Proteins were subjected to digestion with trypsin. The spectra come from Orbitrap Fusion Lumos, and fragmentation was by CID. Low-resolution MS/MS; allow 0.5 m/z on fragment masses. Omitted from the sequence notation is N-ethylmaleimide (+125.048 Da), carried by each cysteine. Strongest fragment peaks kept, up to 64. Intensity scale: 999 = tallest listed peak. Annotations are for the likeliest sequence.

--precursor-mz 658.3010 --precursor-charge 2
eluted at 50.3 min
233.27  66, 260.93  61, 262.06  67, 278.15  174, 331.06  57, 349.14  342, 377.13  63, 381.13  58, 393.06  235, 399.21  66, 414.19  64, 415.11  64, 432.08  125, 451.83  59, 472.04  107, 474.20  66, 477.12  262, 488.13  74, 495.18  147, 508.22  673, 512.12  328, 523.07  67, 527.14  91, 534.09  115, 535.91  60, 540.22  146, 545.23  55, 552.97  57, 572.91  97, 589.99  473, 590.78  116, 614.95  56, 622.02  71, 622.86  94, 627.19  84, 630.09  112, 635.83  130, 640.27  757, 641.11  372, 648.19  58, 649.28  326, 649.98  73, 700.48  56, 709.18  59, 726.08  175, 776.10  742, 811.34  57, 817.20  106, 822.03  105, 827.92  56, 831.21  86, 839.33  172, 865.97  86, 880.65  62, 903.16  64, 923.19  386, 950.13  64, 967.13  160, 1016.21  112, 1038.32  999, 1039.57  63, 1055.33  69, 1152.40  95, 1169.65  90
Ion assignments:
1038.32: y8
776.10: y6
589.99: y5
923.19: y7
349.14: y3
512.12: a4
649.28: p-H2O(2+)
477.12: y4
393.06: b3
726.08: b5
278.15: b2
839.33: b6
967.13: b7
540.22: b4
1152.40: y9
262.06: y2
523.07: b4-NH3
260.93: b2-NH3
709.18: b5-NH3
811.34: a6
331.06: y3-H2O
Match: YNDFWLQSDK
Confidence: near certain, 99%
Modified residues: none; Formula: C61H82N14O19; Calculated mass: 1314.5881 Da; Precursor error: -0.5 ppm; Specificity: one end was not made by the enzyme; Order not shown by the fragments: D9-K10